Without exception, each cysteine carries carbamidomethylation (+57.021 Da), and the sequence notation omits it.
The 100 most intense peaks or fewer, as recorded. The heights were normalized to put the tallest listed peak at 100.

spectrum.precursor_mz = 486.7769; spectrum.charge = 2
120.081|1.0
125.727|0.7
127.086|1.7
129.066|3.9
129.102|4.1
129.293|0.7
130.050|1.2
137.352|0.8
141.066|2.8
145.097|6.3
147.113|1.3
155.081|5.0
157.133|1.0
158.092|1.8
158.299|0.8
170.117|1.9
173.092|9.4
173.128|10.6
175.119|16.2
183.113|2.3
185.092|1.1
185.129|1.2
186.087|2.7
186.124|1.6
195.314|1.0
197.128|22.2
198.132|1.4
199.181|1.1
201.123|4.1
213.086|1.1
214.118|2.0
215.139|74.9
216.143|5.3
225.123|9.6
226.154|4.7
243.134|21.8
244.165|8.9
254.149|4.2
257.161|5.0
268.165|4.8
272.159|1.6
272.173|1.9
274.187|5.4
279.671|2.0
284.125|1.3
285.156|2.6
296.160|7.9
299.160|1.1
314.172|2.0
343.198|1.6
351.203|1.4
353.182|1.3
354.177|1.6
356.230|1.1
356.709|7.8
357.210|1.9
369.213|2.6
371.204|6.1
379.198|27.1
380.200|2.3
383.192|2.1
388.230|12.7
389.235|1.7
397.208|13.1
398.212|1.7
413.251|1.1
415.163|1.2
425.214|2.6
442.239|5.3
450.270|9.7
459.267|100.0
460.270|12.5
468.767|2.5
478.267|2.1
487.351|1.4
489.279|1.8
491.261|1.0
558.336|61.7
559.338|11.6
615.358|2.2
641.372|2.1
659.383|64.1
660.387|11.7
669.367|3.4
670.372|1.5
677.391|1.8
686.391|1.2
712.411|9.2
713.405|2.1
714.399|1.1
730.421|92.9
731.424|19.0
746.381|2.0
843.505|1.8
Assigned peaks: [(145.10, "int. AT-CO"), (155.08, "int. AT-H2O"), (157.13, "int. LA-CO"), (158.09, "y1-NH3+"), (173.09, "int. AT"), (173.13, "int. TV-CO"), (175.12, "y1+"), (183.11, "int. TV-H2O"), (185.13, "int. LA"), (186.09, "int. AN"), (186.12, "int. NV-CO"), (201.12, "int. TV"), (214.12, "int. NV"), (215.14, "a2+"), (216.14, "a2+ isotope"), (225.12, "b2-H2O+"), (243.13, "b2+"), (254.15, "int. ATV-H2O"), (257.16, "y2-NH3+"), (272.16, "int. ATV"), (274.19, "y2+"), (279.67, "y5++"), (285.16, "int. VAN"), (296.16, "b3-H2O+"), (314.17, "b3+"), (343.20, "int. ATVA"), (356.71, "y7-H2O++"), (357.21, "y7-H2O++ isotope"), (371.20, "y3-NH3+"), (388.23, "y3+"), (389.24, "y3+ isotope"), (397.21, "b4-H2O+"), (398.21, "b4-H2O+ isotope"), (413.25, "y8-H2O++"), (442.24, "y4-NH3+"), (459.27, "y4+"), (460.27, "y4+ isotope"), (478.27, "precursor-NH3++"), (558.34, "y5+"), (559.34, "y5+ isotope"), (641.37, "y6-H2O+"), (659.38, "y6+"), (660.39, "y6+ isotope"), (712.41, "y7-H2O+"), (730.42, "y7+"), (731.42, "y7+ isotope"), (843.51, "y8+")]
Best match: ELATVANVR (confident)
Modified residues: none; Molecular formula: C41H73N13O14; Theoretical neutral mass: 971.5400 Da; Precursor error: -0.8 ppm; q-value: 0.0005; Observed mass: 971.539 Da

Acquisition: Cleaved with trypsin. MS instrument: Orbitrap Fusion.